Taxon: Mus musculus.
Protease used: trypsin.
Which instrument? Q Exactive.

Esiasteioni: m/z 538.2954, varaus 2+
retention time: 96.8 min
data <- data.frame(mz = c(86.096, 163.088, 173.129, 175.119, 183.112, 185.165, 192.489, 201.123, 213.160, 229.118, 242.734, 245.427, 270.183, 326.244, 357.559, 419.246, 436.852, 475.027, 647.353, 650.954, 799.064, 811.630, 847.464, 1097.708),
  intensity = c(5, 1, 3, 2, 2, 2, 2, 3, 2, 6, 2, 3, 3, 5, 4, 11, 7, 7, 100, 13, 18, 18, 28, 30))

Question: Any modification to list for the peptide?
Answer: No, there is none to report.

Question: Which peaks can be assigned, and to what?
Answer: 175.119 y1; 419.246 y3; 647.353 y5; 847.464 y7; 229.118 b2; 201.123 a2; 185.165 int VL-CO; 213.160 int VL; 86.096 imm L/I

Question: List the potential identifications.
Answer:
- LDTVLDMLR 95%